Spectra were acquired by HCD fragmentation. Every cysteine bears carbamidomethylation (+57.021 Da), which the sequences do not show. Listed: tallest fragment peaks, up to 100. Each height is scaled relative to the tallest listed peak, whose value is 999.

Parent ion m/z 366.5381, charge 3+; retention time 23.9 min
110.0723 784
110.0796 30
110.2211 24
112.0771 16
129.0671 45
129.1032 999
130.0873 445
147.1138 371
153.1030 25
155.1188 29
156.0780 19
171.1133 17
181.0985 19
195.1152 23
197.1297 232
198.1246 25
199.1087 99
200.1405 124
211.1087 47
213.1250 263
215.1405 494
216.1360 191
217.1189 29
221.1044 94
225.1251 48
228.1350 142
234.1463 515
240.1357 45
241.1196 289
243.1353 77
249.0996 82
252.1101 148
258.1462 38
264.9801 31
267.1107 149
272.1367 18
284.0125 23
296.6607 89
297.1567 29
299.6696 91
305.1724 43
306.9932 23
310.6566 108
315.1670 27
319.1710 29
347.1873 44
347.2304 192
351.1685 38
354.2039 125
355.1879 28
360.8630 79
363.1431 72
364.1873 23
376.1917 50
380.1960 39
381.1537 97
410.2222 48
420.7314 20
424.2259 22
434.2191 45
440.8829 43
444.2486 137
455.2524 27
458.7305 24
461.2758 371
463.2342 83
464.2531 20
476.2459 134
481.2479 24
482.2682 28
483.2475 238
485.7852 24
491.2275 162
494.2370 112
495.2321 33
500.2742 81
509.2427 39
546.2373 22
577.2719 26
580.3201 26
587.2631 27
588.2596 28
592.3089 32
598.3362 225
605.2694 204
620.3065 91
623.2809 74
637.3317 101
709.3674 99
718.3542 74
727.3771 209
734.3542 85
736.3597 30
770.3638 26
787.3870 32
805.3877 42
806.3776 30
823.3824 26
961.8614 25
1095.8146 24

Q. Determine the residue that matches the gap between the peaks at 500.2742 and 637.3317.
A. Observed difference: 137.0575. Matching residue: histidine (H). Residue mass: 137.0589.

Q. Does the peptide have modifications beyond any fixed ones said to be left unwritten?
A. No.

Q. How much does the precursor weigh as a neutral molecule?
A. In daltons, 1096.592, from (m/z − 1.00728) × 3.

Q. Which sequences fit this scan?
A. KEIEHNLSK
Reliability: 0.99
Next best: none

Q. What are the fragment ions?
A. 110.07 immonium H; 129.10 y1-H2O; 130.09 y1-NH3; 147.11 y1; 200.14 int(NL-CO); 215.14 int(EI-CO); 216.14 y2-H2O; 217.12 y2-NH3; 225.13 int(EI-H2O); 228.14 int(NL); 234.15 y2; 240.14 b2-H2O; 241.12 b2-NH3; 243.14 int(EI); 249.10 int(EH-H2O); 252.11 int(HN); 258.15 b2; 267.11 int(EH); 297.16 int(NLS-H2O); 299.67 y5^2; 310.66 b5-NH3^2; 315.17 int(NLS); 319.17 b5^2; 347.23 y3; 354.20 b3-NH3; 355.19 y6-H2O^2; 360.86 precursor-NH3^3; 363.14 int(EHN-H2O); 376.19 b6^2; 380.20 int(IEH); 381.15 int(EHN); 420.73 y7^2; 424.23 b7-NH3^2; 444.25 y4-NH3; 461.28 y4; 476.25 b8^2; 482.27 b4-H2O; 483.25 b4-NH3; 494.24 int(IEHN); 500.27 b4; 580.32 y5-H2O; 598.34 y5; 620.31 b5-NH3; 637.33 b5; 709.37 y6-H2O; 727.38 y6; 734.35 b6-NH3

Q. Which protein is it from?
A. DNA repair protein RAD50 (RAD50, Q92878), residues 256 to 264.

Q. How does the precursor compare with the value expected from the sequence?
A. The deviation from the calculated m/z of 366.5365 is +4.4 ppm.

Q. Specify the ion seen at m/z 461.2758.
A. You are looking at y4 at m/z 461.2758, which corresponds to the last 4 residues (NLSK), charge 1+.